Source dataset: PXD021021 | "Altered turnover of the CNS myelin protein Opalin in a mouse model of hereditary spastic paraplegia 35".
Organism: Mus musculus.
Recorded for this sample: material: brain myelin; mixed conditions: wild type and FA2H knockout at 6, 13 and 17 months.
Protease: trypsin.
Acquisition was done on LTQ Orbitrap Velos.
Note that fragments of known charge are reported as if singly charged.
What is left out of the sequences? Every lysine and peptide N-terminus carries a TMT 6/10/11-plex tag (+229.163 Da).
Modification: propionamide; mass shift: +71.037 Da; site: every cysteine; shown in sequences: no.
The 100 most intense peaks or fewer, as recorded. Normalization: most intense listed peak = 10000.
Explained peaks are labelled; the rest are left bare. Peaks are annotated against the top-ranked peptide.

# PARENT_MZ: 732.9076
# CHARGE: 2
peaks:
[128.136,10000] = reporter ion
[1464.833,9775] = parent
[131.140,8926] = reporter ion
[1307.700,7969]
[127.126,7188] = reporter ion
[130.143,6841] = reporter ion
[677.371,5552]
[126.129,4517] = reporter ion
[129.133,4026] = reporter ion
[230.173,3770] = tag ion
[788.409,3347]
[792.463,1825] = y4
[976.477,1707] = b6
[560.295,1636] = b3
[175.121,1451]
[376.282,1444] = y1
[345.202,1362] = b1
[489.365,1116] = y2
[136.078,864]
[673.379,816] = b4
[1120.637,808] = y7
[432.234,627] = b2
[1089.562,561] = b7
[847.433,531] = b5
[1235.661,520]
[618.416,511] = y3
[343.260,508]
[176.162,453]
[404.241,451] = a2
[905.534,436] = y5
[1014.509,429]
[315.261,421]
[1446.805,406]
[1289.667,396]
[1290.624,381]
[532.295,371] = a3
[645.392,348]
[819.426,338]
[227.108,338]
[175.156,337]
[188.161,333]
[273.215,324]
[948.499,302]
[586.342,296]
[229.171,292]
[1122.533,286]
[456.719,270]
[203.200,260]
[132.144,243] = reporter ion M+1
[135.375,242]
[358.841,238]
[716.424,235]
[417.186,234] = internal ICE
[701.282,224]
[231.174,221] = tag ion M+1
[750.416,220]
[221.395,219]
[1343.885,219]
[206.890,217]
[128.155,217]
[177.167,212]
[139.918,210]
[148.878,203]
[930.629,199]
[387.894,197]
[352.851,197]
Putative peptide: DSQICELK [99%]
Calculated monoisotopic mass: 1463.8060 Da | Share of listed intensity explained: 70% | Cleavages seen: 7 of 7 | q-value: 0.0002 | Measured neutral mass: 1463.801 Da